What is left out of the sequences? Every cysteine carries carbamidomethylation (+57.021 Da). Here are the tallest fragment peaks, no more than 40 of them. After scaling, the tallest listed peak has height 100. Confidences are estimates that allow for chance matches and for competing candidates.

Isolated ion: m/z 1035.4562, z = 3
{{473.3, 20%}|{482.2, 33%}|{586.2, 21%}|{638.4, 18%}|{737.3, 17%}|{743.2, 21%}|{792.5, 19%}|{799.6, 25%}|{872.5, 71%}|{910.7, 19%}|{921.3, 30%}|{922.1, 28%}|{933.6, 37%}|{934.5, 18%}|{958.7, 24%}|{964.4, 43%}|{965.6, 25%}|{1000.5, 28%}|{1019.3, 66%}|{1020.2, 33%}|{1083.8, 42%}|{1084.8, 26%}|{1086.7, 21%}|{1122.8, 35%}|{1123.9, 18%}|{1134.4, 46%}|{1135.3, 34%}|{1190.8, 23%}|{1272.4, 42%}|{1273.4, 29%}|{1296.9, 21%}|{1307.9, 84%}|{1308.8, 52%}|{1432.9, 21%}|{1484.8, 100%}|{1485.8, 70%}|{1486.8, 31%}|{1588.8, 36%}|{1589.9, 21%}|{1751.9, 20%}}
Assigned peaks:
  933.6 y_9
  910.7 y_16^2
  1122.8 y_20^2
  1307.9 y_23^2
  872.5 y_23^3
  921.3 y_24^3
  964.4 y_25^3
  1086.7 b_18^2
  473.3 b_4-H2O
  934.5 y_9 isotope
First choice: VDEFPLCGHMVSDEYEQLSSEALEAAR + a sodium ion in place of a proton (+21.982 Da) (site open) [tentative, 40%]
Neutral mass: 3103.347 Da

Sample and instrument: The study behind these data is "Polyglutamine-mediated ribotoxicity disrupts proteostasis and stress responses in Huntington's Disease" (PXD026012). The study's record names Homo sapiens and Mus musculus. Experimental condition: method: CID, ion trap MS/MS peak list (MaxQuant). Enzymatic digestion was performed using trypsin. Fragment masses are of low resolution, good to about 0.5 m/z.